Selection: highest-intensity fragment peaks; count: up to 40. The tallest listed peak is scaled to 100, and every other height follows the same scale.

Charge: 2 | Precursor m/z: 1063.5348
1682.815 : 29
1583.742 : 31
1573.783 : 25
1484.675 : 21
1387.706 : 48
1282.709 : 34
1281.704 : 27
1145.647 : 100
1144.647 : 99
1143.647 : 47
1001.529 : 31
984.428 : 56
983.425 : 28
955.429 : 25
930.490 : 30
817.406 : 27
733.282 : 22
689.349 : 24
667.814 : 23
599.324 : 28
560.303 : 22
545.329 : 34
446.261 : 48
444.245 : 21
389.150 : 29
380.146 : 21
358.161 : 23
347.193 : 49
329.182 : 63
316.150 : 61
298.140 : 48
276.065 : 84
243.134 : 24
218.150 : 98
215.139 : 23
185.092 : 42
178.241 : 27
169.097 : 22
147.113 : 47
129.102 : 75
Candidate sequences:
* DC(+57.02)IQDTLHPLGTMVVVEAK (very high)
Modified residues: carbamidomethylation on C2; Monoisotopic mass: 2125.0548 Da; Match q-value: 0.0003; Protein: GTP cyclohydrolase 1 (folE, A0A0T7ANB3); Protein positions: 134-152; Measured neutral mass: 2125.055 Da
Ion assignments: 218.150: y2, 276.065: b2, 129.102: y1-H2O, 329.182: y3-H2O, 347.193: y3, 446.261: y4, 147.113: y1, 1143.647: y11, 545.329: y5, 389.150: b3, 983.425: b8, 599.324: int PLGTMV, 955.429: a8, 733.282: b6

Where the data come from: Taxonomy: Prevotella intermedia ATCC 25611 = DSM 20706. Conditions of this sample: strain: ATCC 25611. Proteins were digested with trypsin. For these measurements the instrument was Orbitrap Fusion Lumos and fragmentation was done by HCD.